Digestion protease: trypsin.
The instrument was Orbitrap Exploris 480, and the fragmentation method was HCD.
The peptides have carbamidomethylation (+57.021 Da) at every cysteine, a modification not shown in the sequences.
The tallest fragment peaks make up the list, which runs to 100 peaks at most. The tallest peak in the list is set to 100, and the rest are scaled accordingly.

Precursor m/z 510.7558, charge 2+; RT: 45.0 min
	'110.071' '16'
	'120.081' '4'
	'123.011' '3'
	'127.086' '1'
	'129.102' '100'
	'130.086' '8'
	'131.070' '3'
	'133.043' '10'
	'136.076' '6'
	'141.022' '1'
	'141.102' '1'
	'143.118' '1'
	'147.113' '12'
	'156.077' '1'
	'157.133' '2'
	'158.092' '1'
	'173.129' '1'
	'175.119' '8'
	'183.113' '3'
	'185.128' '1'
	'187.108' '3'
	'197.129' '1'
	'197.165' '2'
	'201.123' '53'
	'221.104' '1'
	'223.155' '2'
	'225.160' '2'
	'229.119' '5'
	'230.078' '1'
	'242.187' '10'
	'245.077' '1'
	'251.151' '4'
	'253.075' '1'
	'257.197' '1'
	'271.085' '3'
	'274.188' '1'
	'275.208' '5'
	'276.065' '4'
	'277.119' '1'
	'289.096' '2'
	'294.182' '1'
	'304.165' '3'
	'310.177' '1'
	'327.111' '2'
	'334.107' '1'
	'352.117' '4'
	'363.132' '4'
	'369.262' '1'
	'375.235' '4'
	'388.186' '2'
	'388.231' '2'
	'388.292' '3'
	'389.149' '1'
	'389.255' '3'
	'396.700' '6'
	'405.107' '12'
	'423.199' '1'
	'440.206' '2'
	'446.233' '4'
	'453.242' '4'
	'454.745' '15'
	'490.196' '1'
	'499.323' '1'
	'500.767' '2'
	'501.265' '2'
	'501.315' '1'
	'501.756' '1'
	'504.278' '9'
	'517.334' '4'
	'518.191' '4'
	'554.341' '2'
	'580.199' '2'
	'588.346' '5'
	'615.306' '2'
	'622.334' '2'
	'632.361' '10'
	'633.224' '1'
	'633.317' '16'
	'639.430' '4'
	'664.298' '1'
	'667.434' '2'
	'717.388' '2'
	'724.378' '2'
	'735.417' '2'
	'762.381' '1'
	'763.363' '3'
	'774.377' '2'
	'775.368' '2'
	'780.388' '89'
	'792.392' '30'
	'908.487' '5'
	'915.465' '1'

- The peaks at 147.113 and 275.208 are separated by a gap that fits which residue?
  The interval measures 128.095 and matches lysine (K), residue mass 128.095.

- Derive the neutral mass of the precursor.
  Neutral mass: 1019.497 Da; formula: (m/z − 1.00728) × 2.

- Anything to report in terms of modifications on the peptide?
  No.

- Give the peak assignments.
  {"129.102": "y1-18", "130.086": "y1-17", "133.043": "imm(C(cam))", "147.113": "y1", "201.123": "a2", "229.119": "b2", "257.197": "y2-18", "275.208": "y2", "388.186": "y6-17^2", "388.292": "y3", "389.149": "b3", "396.700": "y6^2", "405.107": "int CDE", "453.242": "y7^2", "499.323": "y4-18", "517.334": "y4", "518.191": "int LCDE", "632.361": "y5", "633.224": "b5", "774.377": "y6-18", "775.368": "y6-17", "792.392": "y6"}

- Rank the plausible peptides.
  {"DLCDELKK": "confident, 99%"}

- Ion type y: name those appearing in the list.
  y1, y2, y3, y4, y5, y6 and y7.

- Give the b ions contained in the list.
  b2, b3 and b5.

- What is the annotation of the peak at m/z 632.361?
  m/z 632.361 represents y5, namely the last 5 residues (DELKK), charge 1+.